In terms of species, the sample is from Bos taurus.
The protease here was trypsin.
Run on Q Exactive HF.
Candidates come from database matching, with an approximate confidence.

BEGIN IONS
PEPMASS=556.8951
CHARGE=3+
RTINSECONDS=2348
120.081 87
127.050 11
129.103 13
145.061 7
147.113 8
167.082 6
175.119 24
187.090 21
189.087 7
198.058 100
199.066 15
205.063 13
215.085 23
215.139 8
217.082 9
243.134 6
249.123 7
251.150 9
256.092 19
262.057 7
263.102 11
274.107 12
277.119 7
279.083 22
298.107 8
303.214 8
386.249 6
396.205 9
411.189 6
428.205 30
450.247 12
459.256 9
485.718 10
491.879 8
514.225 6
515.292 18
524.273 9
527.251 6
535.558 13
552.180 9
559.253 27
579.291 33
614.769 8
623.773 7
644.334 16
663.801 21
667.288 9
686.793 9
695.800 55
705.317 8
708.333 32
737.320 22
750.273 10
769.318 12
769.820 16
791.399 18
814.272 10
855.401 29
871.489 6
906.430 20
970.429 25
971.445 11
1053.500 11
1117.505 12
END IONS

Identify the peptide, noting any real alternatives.
MM[+15.9949]GSEFDFEEM[+15.9949]KR (prob. 95%); else M[+15.9949]MGSEFDFEEM[+15.9949]KR (prob. 5%)

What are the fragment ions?
120.081,imm(F)
695.800,y11^2
579.291,y4
708.333,y5
428.205,y6^2
855.401,y6
559.253,y8^2
970.429,y7
175.119,y1
215.085,b2-CH4SO
279.083,b2
737.320,y12-CH4SO^2
663.801,y11-CH4SO^2
906.430,y7-CH4SO
515.292,y4-CH4SO
791.399,y6-CH4SO
644.334,y5-CH4SO
769.820,y12^2 isotope
535.558,prec-CH4SO^3
205.063,internal M[+15.9949]G
769.318,y12^2
1117.505,y8
450.247,y3
263.102,internal FD
127.050,internal GS-H2O
1053.500,y8-CH4SO
814.272,b7
750.273,b7-CH4SO
485.718,y7^2
552.180,b5
667.288,y10^2
396.205,y6-CH4SO^2
686.793,y11-H2O^2
217.082,internal SE
303.214,y2
614.769,y9-H2O^2
189.087,internal SE-CO
249.123,internal EF-CO
623.773,y9^2
145.061,internal GS
277.119,internal EF
386.249,y3-CH4SO
527.251,y8-CH4SO^2

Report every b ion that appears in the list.
b2, b5 and b7.

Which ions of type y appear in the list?
y1, y2, y3, y4, y5, y6, y7, y8, y9, y10, y11 and y12.

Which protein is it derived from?
Rab GDP dissociation inhibitor beta (GDI2, P50397), residues 424 to 436.

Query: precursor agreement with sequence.
The calculated m/z comes out at 556.8949, for an error of +0.3 ppm.